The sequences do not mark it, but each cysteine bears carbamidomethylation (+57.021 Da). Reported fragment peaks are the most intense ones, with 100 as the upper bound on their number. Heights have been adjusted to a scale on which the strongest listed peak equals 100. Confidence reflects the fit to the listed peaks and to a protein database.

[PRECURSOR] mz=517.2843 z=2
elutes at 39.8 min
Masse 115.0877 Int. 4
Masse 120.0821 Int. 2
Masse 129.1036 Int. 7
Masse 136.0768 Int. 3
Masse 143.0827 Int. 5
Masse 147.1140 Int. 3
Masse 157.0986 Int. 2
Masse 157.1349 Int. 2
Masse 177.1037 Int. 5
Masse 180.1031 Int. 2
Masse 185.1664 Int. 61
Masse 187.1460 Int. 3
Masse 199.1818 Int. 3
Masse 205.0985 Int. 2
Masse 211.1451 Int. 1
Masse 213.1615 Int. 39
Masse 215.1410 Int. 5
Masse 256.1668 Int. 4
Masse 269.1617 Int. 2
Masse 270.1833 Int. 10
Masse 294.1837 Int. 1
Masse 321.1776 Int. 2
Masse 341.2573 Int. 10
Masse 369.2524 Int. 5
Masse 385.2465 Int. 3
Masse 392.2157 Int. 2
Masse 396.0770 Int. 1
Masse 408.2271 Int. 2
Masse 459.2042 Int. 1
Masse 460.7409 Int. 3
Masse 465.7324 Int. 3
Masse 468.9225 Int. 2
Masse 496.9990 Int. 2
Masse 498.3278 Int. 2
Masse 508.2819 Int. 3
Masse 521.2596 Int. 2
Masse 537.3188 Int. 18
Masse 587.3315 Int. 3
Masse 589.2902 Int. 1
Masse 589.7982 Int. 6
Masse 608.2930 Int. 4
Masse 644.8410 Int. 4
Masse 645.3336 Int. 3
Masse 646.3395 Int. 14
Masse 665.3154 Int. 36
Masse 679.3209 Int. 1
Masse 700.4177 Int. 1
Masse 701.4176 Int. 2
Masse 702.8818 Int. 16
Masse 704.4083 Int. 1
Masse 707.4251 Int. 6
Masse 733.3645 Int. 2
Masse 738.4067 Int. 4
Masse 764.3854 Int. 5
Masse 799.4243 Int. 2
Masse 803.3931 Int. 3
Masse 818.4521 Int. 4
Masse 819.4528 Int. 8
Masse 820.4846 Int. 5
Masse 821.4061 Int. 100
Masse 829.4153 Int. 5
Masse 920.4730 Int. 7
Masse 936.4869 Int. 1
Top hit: LVGVGSEASSK
Posterior probability: 0.99
Lower-ranked matches: none
Calculated monoisotopic mass: 1032.5451 Da
Precursor mass error: +8.6 ppm
Backbone bonds with an ion: 9 of 10
Protein match: Cleavage and polyadenylation specificity factor subunit 6 (CPSF6, Q16630)
Residues: 128-138
Matched peaks: 129.10 y1-H2O+, 147.11 y1+, 157.10 int. VG, 185.17 a2+, 213.16 b2+, 256.17 int. VGV, 270.18 b3+, 321.18 y3+, 341.26 a4+, 369.25 b4+, 392.22 y4+, 460.74 y10++, 508.28 parent-H2O++, 521.26 y5+, 608.29 y6+, 665.32 y7+, 764.39 y8+, 803.39 y9-H2O+, 821.41 y9+, 920.47 y10+

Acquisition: Sample species: Homo sapiens. The method of fragmentation was HCD.